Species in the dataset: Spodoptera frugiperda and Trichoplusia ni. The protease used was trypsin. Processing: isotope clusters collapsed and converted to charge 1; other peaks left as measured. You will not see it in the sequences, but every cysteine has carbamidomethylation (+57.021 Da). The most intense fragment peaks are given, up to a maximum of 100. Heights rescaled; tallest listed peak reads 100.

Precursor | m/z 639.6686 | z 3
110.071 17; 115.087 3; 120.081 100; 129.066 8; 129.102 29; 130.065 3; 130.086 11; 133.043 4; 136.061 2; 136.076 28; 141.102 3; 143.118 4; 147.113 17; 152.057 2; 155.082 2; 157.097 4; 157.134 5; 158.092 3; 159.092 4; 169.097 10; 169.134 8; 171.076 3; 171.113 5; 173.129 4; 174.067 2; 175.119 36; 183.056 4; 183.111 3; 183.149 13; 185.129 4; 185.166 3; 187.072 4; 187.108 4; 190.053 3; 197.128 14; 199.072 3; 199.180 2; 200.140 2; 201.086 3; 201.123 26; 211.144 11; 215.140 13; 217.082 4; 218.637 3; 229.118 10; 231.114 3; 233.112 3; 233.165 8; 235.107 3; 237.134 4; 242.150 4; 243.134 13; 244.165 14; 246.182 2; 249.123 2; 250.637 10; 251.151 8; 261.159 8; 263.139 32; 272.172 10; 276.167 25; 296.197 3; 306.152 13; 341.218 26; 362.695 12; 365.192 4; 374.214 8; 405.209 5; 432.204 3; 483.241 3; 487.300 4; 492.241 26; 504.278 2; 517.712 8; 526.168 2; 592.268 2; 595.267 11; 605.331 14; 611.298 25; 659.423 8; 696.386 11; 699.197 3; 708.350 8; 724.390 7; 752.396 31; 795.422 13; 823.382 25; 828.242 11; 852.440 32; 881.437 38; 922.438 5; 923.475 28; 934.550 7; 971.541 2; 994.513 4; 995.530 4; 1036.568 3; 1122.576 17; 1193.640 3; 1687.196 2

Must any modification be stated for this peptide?
Yes, it carries oxidation on M4.

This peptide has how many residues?
Peptide length = 17 residues.

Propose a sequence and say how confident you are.
1. HVVM(ox)QLAGAIEFLSETR: 99%

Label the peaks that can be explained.
110.071 = imm(H); 120.081 = imm(F); 129.066 = int AG; 157.134 = int LA-CO; 158.092 = y1-NH3; 173.129 = int LS-CO; 175.119 = y1; 183.111 = int LS-H2O; 185.129 = int LA; 199.072 = int SE-H2O; 201.123 = int LS; 215.140 = int IE-CO; 217.082 = int SE; 233.165 = int FL-CO; 237.134 = b2; 242.150 = int QL; 243.134 = int IE; 261.159 = int FL; 276.167 = y2; 306.152 = b5 2+; 362.695 = b6 2+; 405.209 = y3; 483.241 = b4; 492.241 = y4; 605.331 = y5; 611.298 = b5; 696.386 = a6; 724.390 = b6; 752.396 = y6; 795.422 = b7; 852.440 = b8; 881.437 = y7; 923.475 = b9; 994.513 = y8; 1036.568 = b10; 1122.576 = y10

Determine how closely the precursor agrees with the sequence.
The error is +0.7 ppm, given a calculated m/z of 639.6681.

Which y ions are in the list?
y1, y2, y3, y4, y5, y6, y7, y8 and y10.

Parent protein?
Cleavage and polyadenylation specificity factor 73 (LOC118265727, A0A9R0DPR7, Spodoptera frugiperda), residues 532 to 548.